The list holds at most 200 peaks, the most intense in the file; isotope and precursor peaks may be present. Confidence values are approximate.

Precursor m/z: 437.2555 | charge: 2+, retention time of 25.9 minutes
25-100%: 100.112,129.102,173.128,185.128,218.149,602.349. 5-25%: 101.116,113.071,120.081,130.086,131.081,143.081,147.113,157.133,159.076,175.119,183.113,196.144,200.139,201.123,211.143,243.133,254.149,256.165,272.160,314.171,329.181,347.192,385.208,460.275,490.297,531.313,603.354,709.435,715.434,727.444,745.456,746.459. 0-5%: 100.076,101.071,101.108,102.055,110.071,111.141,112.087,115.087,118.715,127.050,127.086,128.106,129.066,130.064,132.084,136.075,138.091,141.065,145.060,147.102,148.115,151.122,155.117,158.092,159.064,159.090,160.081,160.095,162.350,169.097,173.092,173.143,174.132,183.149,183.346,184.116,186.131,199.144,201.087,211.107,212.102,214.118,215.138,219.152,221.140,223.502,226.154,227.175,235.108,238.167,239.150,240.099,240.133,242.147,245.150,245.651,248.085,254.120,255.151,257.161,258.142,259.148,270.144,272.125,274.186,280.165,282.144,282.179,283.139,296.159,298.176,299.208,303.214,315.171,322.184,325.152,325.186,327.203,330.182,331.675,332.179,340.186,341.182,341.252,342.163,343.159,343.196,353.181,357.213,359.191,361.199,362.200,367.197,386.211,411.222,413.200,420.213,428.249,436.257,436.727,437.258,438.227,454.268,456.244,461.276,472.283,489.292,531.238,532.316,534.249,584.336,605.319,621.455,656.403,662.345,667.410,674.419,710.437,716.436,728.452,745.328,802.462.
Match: ASIAALEAK, probability 99%
Modified residues: none | Calculated monoisotopic mass: 872.4967 Da | Mass error: -0.3 ppm | Explained intensity: 46% | Bond coverage: 8 of 8 | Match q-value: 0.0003 | Protein match: Myosin-9 (Myh9, Q8VDD5) | Protein positions: 1807-1815 | Protein's organism: Mus musculus | Order not fixed by the main ion series: none
Assignments: {"101.108": "immonium K", "102.055": "immonium E", "129.102": "y_1-H2O", "130.086": "y_1-NH3", "131.081": "a_2", "132.084": "a_2 13C", "141.065": "b_2-H2O", "147.113": "y_1", "148.115": "y_1 13C", "159.076": "b_2", "160.081": "b_2 13C", "200.139": "y_2-H2O", "201.123": "y_2-NH3", "218.149": "y_2", "219.152": "y_2 13C", "254.149": "b_3-H2O", "255.151": "b_3-H2O 13C", "256.165": "internal IAA", "272.160": "b_3", "296.159": "internal ALE-H2O", "314.171": "internal ALE", "315.171": "internal ALE 13C", "325.186": "b_4-H2O", "329.181": "y_3-H2O", "330.182": "y_3-H2O 13C", "343.196": "b_4", "347.192": "y_3", "385.208": "internal AALE", "386.211": "internal AALE 13C", "428.249": "parent-H2O^2", "460.275": "y_4", "461.276": "y_4 13C", "531.313": "y_5", "532.316": "y_5 13C", "584.336": "y_6-H2O", "602.349": "y_6", "603.354": "y_6 13C", "715.434": "y_7", "716.436": "y_7 13C", "802.462": "y_8"}

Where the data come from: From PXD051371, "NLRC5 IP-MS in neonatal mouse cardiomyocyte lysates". Source organism: Mus musculus. Proteolysis: trypsin. Instrument and fragmentation method: Q Exactive HF, HCD.